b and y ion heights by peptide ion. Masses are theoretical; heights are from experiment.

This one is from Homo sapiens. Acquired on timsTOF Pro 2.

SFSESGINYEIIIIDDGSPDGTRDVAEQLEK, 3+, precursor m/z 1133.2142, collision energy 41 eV
623.3253 = 1000 <y11++>
1288.6399 = 792 <y23++>
1402.2035 = 745 <y25++>
708.3199 = 654 <b7>
517.2980 = 601 <y4>
451.1823 = 596 <b4>
1345.6614 = 479 <y24++>
822.3628 = 473 <b8>
1582.2675 = 452 <y29++>
595.2358 = 207 <b6>

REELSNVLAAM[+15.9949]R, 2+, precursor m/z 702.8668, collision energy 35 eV
464.2286 = 1000 <y4>
415.1936 = 934 <b3>
990.5401 = 934 <y9>
941.5051 = 924 <b8>
1012.5422 = 727 <b9>
729.3526 = 613 <b6>

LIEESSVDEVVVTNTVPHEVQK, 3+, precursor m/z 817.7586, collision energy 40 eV
275.1714 = 1000 <y2>
789.9279 = 901 <y14++>
1048.5289 = 806 <y19++>
485.2606 = 746 <b4>
576.8040 = 664 <y10++>
737.3940 = 664 <y6>
1113.0503 = 608 <y20++>
1051.5531 = 591 <y9>
847.4414 = 582 <y15++>
356.2180 = 543 <b3>
758.3931 = 539 <b7>
572.2926 = 535 <b5>
1002.4626 = 535 <b9>
937.5101 = 522 <y8>
640.3413 = 504 <y5>
873.4200 = 500 <b8>
1449.8060 = 487 <y13>
227.1754 = 483 <b2>
374.2398 = 483 <y3>
1251.6692 = 470 <y11>
503.2824 = 427 <y4>
675.8724 = 397 <y12++>
984.0076 = 379 <y18++>
1350.7375 = 259 <y12>
836.4625 = 254 <y7>
940.4916 = 237 <y17++>
1152.6007 = 237 <y10>
1101.5310 = 224 <b10>
1693.8755 = 194 <y15>

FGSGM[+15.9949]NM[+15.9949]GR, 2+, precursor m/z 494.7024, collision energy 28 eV
697.2756 = 1000 <y6>
841.3291 = 1000 <y8>
784.3076 = 874 <y7>
640.2542 = 753 <y5>
493.2188 = 667 <y4>

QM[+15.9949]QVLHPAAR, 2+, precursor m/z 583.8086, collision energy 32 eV
551.3049 = 1000 <y5>
414.2459 = 603 <y4>
503.2282 = 494 <b4>
891.5159 = 474 <y8>
664.3889 = 361 <y6>
246.1561 = 352 <y2>
992.4982 = 329 <b9>
276.1013 = 326 <b2>
616.3123 = 326 <b5>
763.4573 = 323 <y7>
921.4611 = 313 <b8>
753.3712 = 116 <b6>

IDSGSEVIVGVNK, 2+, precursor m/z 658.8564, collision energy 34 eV
629.3981 = 1000 <y6>
417.2456 = 952 <y4>
688.3148 = 945 <b7>
728.4665 = 751 <y7>
957.4888 = 697 <b10>
1001.5626 = 697 <y10>
1088.5946 = 679 <y11>
589.2464 = 667 <b6>
229.1183 = 636 <b2>
516.3140 = 630 <y5>
261.1557 = 612 <y2>
944.5411 = 606 <y9>
801.3989 = 540 <b8>
316.1503 = 521 <b3>
900.4673 = 491 <b9>
1056.5571 = 430 <b11>
1203.6216 = 418 <y12>
857.5091 = 73 <y8>